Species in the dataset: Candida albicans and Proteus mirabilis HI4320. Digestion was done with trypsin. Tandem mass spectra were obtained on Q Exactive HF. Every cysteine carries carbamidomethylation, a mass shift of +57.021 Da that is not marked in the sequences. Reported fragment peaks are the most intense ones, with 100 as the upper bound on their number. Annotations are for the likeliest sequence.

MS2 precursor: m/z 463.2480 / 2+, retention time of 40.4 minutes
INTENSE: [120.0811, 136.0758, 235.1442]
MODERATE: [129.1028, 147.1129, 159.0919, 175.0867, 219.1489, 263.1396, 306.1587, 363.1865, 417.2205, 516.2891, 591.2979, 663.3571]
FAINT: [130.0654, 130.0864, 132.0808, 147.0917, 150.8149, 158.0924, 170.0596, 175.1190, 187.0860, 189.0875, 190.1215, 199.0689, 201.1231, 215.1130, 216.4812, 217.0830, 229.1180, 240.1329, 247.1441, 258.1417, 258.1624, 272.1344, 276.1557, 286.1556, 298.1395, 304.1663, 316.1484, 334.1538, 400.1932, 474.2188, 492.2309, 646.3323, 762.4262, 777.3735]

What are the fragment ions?
| m/z | ion |
|---|---|
| 120.0811 | imm F |
| 136.0758 | imm Y |
| 158.0924 | y1-NH3 |
| 175.1190 | y1 |
| 215.1130 | y2-NH3 |
| 219.1489 | int. VF-CO |
| 235.1442 | a2 |
| 247.1441 | int. VF |
| 263.1396 | b2 |
| 272.1344 | y3-NH3 |
| 304.1663 | int. FVG |
| 400.1932 | y5-NH3 |
| 417.2205 | y5 |
| 516.2891 | y6 |
| 646.3323 | y7-NH3 |
| 663.3571 | y7 |
| 762.4262 | y8 |

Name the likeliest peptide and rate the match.
YVFVGAGGR
Probability: 99%